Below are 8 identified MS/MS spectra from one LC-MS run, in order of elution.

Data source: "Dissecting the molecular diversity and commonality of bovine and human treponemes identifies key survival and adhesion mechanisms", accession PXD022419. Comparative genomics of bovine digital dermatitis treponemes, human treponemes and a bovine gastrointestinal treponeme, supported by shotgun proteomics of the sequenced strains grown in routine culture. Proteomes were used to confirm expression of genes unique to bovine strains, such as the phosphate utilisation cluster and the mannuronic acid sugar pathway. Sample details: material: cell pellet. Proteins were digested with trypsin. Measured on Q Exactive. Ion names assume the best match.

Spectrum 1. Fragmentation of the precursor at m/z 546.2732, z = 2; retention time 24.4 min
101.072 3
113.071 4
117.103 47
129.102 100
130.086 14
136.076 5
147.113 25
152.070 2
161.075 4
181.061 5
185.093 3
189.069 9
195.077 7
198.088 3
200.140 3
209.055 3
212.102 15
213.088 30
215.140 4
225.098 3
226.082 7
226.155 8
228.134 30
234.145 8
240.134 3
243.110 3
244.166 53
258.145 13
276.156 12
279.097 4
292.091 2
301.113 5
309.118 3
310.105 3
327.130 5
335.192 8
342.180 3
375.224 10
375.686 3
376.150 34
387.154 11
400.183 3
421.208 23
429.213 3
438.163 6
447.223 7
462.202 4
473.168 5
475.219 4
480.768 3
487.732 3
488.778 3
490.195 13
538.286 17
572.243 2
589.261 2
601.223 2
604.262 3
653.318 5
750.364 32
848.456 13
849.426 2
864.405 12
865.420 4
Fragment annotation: 147.113: y_1+ +K, 276.156: y_2+ +E, 375.224: y_3+ +V, 538.286: y_4+ +Y, 653.318: y_5+ +D, 750.364: y_6+ +P, 375.686: y_6++, 864.405: y_7+ +N, 228.134: b_2+ +VQ, 342.180: b_3+ +N, 129.102: y_1-H2O+, 130.086: y_1-NH3+, 258.145: y_2-H2O+, 487.732: y_8-H2O++, 200.140: a_2+, 327.130: internal-NPD, 376.150: internal-PDY, 475.219: internal-PDYV, 490.195: internal-NPDY, 604.262: internal-PDYVE, 101.072: immonium Q, 136.076: immonium Y
Likeliest peptide: VQNPDYVEK - 99%
Elemental formula: C48H74N12O17
Backbone bonds with an ion: 7 of 8
Measured neutral mass: 1090.532 Da

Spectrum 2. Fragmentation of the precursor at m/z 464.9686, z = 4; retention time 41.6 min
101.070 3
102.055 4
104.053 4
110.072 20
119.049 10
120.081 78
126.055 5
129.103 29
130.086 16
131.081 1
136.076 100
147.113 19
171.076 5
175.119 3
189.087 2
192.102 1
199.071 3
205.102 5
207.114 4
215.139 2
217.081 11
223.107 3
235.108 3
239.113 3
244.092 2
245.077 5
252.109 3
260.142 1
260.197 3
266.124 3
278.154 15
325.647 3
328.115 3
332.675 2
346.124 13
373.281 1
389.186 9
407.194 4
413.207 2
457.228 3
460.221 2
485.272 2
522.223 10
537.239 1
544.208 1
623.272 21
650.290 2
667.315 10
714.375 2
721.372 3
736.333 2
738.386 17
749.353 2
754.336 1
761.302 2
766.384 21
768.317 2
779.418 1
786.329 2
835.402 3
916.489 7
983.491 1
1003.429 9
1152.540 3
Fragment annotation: 147.113: y_1+ +K, 278.154: y_2+ +M, 407.194: y_3+ +E, 522.223: y_4+ +D, 623.272: y_5+ +T, 786.329: y_6+ +Y, 667.315: b_6+, 223.107: b_6+++, 766.384: b_7+ +V, 457.228: b_8++ +F, 129.103: y_1-H2O+, 130.086: y_1-NH3+, 260.142: y_2-H2O+, 389.186: y_3-H2O+, 768.317: y_6-H2O+, 537.239: y_9-H2O++, 650.290: b_6-NH3+, 325.647: b_6-NH3++, 749.353: b_7-NH3+, 738.386: a_7+, 189.087: internal-TD-CO, 199.071: internal-TD-H2O, 207.114: internal-FS-CO, 217.081: internal-TD, 235.108: internal-FS, 239.113: internal-TH, 244.092: internal-NE, 245.077: internal-DE, 252.109: internal-HN, 328.115: internal-TDE-H2O, 346.124: internal-TDE, 102.055: immonium E, 104.053: immonium M, 110.072: immonium H, 120.081: immonium F, 136.076: immonium Y
Likeliest peptide: KTHNEGVFSAYTDEMK - 99%
Elemental formula: C80H121N21O28S
Backbone bonds with an ion: 9 of 15
Protein match: Formate acetyltransferase (pflB, A0AAE6IX37)
Measured neutral mass: 1855.845 Da

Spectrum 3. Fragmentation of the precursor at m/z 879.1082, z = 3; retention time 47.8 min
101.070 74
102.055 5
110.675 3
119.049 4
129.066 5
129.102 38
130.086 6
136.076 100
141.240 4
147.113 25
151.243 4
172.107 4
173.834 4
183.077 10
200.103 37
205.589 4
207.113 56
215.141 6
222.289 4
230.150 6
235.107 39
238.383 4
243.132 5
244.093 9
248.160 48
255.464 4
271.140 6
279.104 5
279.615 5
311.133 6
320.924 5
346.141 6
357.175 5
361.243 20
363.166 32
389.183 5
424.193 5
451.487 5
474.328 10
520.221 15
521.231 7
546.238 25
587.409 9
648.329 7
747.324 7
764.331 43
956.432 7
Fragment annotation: 147.113: y_1+ +K, 248.160: y_2+ +T, 361.243: y_3+ +L, 474.328: y_4+ +L, 587.409: y_5+ +I, 235.107: b_2+ +YA, 363.166: b_3+ +Q, 129.102: y_1-H2O+, 130.086: y_1-NH3+, 230.150: y_2-H2O+, 346.141: b_3-NH3+, 207.113: a_2+, 172.107: internal-AQ-CO, 200.103: internal-AQ, 215.141: internal-LT, 243.132: internal-EL, 244.093: internal-NE, 271.140: internal-AQA, 357.175: internal-NEL, 101.070: immonium Q, 102.055: immonium E, 136.076: immonium Y
Likeliest peptide: YAQAQNELEAC[Carbamidomethyl]KQQEQEILLTK - 90%
Elemental formula: C112H183N31O40S
Backbone bonds with an ion: 7 of 21
Protein match: Nuclease SbcCD subunit C (sbcC, A0AAE6M7S3)
Measured neutral mass: 2634.303 Da

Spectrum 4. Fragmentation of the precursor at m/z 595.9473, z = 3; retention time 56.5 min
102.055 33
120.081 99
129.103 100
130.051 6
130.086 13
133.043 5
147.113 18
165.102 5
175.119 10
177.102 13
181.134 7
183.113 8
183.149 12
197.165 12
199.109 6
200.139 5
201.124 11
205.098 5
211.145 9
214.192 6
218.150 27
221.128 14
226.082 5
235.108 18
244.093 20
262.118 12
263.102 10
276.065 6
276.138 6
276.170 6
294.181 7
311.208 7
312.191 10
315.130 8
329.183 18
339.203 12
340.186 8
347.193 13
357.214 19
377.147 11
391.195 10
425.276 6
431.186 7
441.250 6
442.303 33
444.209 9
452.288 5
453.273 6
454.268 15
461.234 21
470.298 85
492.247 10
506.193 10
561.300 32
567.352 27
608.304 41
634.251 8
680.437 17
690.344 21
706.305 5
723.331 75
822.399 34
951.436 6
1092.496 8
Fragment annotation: 175.119: y_1+ +R, 391.195: y_3+ +SE, 561.300: y_5+ +GL, 690.344: y_6+ +E, 205.098: b_2+ +GF, 177.102: a_2+, 102.055: immonium E, 120.081: immonium F, 133.043: immonium C(cam)
Likeliest peptide: GFFQQC[Carbamidomethyl]TNLEGLSER - 90%
Elemental formula: C76H116N22O26S
Backbone bonds with an ion: 5 of 14
Protein match: Tyrosine--tRNA ligase (tyrS, A0A0B7H1I0)
Measured neutral mass: 1784.820 Da
Apparently also in the isolation window: KLDIPLTFKDC[Carbamidomethyl]TEVDFNEAK/4 at m/z 596.55, with 147.113: y_1+, 218.150: y_2+, 347.193: y_3+, 357.214: b_3+, 461.234: y_4+, 470.298: b_4+, 567.352: b_5+, 608.304: y_5+, 680.437: b_6+, 723.331: y_6+, 822.399: y_7+

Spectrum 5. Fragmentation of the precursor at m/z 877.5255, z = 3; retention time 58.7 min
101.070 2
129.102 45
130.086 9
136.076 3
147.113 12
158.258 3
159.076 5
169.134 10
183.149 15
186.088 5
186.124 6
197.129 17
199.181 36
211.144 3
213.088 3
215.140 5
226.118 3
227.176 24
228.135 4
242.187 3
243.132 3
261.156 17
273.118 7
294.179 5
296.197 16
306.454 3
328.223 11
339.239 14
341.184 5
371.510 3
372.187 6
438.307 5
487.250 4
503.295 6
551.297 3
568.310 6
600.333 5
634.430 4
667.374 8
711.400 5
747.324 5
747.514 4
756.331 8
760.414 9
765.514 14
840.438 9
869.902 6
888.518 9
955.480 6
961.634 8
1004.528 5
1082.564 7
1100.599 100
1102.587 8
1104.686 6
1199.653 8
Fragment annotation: 147.113: y_1+ +K, 261.156: y_2+ +N, 760.414: y_7+, 888.518: y_8+ +K, 1100.599: y_10+ +PD, 1199.653: y_11+ +V, 600.333: y_11++, 227.176: b_2+ +LL, 328.223: b_3+ +T, 765.514: b_7+, 961.634: b_9+ +PV, 129.102: y_1-H2O+, 130.086: y_1-NH3+, 372.187: y_3-H2O+, 1082.564: y_10-H2O+, 747.514: b_7-H2O+, 199.181: a_2+, 159.076: internal-SA, 169.134: internal-VP-CO, 183.149: internal-PL-CO, 186.088: internal-AN, 186.124: internal-KG, 197.129: internal-VP, 211.144: internal-PL, 213.088: internal-PD, 215.140: internal-LT, 242.187: internal-LK, 243.132: internal-LE, 273.118: internal-SAN, 296.197: internal-VPV, 339.239: internal-PLK, 341.184: internal-PDK, 438.307: internal-PLKV, 568.310: internal-PVVSAN, 634.430: internal-PLKVPV
Likeliest peptide: LLTPLKVPVVSANVVPDKGSILENK - 90%
Elemental formula: C120H208N30O35
Backbone bonds with an ion: 10 of 24
Protein match: NAD nucleotidase (nadN, A0AAE6ISJ6)
Measured neutral mass: 2629.555 Da

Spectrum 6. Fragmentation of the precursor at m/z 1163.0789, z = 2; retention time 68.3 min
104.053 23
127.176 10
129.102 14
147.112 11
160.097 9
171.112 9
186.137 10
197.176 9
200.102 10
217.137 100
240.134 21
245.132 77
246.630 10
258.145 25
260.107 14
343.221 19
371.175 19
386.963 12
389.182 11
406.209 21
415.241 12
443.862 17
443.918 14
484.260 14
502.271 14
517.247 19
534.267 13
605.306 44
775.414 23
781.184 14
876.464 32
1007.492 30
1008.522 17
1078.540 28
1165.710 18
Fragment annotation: 147.112: y_1+ +K, 406.209: y_3+ +MQ, 534.267: y_4+ +Q, 605.306: y_5+ +A, 775.414: y_7+ +GL, 876.464: y_8+ +T, 1007.492: y_9+ +M, 1078.540: y_10+ +A, 245.132: b_2+ +MI, 415.241: b_4+ +IG, 502.271: b_5+ +S, 129.102: y_1-H2O+, 258.145: y_2-NH3+, 389.182: y_3-NH3+, 517.247: y_4-NH3+, 484.260: b_5-H2O+, 217.137: a_2+, 171.112: internal-IG, 200.102: internal-QA, 260.107: internal-C[Carbamidomethyl]V, 104.053: immonium M
Likeliest peptide: MIIGSLTSGC[Carbamidomethyl]VQAMTGLAQMQK - 99%
Elemental formula: C96H169N27O31S4
Backbone bonds with an ion: 11 of 21
Measured neutral mass: 2324.143 Da

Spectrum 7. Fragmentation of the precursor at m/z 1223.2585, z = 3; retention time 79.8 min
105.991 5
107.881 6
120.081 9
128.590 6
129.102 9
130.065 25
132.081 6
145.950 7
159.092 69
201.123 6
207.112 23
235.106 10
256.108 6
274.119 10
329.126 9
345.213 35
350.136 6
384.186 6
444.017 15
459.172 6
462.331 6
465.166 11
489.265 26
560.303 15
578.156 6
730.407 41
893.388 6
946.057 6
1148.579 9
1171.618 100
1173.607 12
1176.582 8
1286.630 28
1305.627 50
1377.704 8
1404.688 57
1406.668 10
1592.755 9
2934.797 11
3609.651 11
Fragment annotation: 345.213: y_3+ +PTK, 489.265: y_5+ +GS, 560.303: y_6+ +A, 730.407: y_8+ +GL, 1171.618: y_12+, 1286.630: y_13+ +D, 1176.582: b_10+, 1305.627: b_11+ +E, 1404.688: b_12+ +V, 129.102: y_1-H2O+, 207.112: internal-SF-CO, 235.106: internal-SF, 256.108: internal-WS-H2O, 274.119: internal-WS, 329.126: internal-PAC[Carbamidomethyl], 350.136: internal-SFD, 459.172: internal-DDID, 120.081: immonium F, 159.092: immonium W
Likeliest peptide: GIIETYDREVEVWSFDDIDVDPAC[Carbamidomethyl]IGLAGSPTK - 90%
Elemental formula: C162H247N39O56S
Backbone bonds with an ion: 9 of 32
Protein match: Electron transfer flavoprotein subunit beta (etfB, A0A0B7GYW9)
Measured neutral mass: 3666.754 Da

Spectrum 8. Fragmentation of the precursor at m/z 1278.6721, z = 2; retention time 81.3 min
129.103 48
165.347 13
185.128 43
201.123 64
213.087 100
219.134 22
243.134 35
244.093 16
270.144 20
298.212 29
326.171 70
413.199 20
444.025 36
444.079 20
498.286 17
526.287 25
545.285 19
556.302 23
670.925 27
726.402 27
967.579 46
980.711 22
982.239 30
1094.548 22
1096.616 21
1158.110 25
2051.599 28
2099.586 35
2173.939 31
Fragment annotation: 219.134: y_2+ +SL, 185.128: b_2+ +AL, 298.212: b_3+ +L, 556.302: b_5+ +EE, 726.402: b_7+ +VA, 967.579: b_9+ +KI, 1096.616: b_10+ +E, 201.123: y_2-H2O+, 326.171: internal-PDL, 413.199: internal-SPDL, 526.287: internal-PDLIS
Likeliest peptide: ALLEEVAKIEGENESPDLISLSSL - 90%
Elemental formula: C111H186N26O42
Backbone bonds with an ion: 7 of 23
Protein match: Chaperone protein DnaJ (dnaJ, A0A0B7GUY6)
Measured neutral mass: 2555.330 Da